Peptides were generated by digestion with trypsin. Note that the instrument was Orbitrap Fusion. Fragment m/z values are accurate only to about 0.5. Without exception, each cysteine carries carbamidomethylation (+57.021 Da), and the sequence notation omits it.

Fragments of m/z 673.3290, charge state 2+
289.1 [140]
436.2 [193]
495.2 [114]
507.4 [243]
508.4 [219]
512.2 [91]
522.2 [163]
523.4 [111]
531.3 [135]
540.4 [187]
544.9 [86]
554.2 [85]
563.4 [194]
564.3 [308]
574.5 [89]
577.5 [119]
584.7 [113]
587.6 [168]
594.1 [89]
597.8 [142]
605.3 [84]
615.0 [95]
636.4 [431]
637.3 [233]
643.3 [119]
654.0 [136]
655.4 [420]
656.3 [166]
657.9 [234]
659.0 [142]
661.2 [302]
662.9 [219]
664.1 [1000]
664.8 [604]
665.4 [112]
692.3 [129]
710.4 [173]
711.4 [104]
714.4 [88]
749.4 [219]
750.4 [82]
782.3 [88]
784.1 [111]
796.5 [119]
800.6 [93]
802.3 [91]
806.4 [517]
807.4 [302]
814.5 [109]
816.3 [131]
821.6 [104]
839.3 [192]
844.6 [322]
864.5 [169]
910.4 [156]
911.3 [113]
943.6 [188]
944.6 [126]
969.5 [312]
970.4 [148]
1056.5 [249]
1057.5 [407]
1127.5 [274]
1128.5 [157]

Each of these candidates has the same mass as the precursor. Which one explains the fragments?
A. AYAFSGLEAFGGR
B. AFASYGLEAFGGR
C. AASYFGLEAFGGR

Chosen: B (AFASYGLEAFGGR). b and y ions matched: 12 for A, 16 for B and 12 for C.

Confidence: 99%
Identified fragments:
- 289.1: y3
- 436.2: y4
- 507.4: y5
- 636.4: y6
- 749.4: y7
- 806.4: y8
- 969.5: y9
- 1056.5: y10
- 1127.5: y11
- 564.3: y11 2+
- 540.4: b5
- 710.4: b7
- 839.3: b8
- 910.4: b9
- 1057.5: b10
- 522.2: b5-H2O
- 692.3: b7-H2O
- 512.2: a5
- 664.1: prec-H2O 2+
- 637.3: y6 isotope
- 711.4: b7 isotope
- 750.4: y7 isotope
- 807.4: y8 isotope
- 911.3: b9 isotope
- 970.4: y9 isotope
- 1128.5: y11 isotope